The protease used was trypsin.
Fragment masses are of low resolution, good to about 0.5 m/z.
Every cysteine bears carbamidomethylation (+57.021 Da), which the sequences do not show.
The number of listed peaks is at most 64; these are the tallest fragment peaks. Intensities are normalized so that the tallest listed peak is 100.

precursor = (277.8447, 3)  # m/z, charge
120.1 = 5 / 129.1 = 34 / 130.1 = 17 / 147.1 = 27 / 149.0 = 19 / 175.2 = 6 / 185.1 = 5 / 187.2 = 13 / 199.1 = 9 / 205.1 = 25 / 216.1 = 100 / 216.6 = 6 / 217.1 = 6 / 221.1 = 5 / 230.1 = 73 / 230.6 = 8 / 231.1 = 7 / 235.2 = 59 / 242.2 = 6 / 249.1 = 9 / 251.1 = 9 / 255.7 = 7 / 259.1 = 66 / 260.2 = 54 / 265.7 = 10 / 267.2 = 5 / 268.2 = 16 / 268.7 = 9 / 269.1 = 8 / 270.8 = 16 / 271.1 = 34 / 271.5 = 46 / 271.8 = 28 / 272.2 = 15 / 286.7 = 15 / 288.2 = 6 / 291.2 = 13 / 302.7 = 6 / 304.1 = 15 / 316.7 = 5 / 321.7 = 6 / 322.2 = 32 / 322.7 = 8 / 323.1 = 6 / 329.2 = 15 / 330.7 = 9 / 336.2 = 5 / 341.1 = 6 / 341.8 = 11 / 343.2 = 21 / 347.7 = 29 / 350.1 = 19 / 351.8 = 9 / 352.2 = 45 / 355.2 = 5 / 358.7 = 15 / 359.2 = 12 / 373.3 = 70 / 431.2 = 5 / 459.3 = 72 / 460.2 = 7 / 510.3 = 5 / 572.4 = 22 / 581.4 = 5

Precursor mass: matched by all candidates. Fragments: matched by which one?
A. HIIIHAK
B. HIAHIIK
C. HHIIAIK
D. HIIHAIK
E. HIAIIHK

HIAHIIK, choice B.

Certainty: 0.99
Assigned peaks: {"147.1": "y1", "260.2": "y2", "373.3": "y3", "187.2": "y3++", "510.3": "y4", "255.7": "y4++", "581.4": "y5", "291.2": "y5++", "347.7": "y6++", "251.1": "b2", "322.2": "b3", "459.3": "b4", "230.1": "b4++", "572.4": "b5", "286.7": "b5++", "343.2": "b6++", "129.1": "y1-H2O", "242.2": "y2-H2O", "304.1": "b3-H2O", "460.2": "b4 isotope"}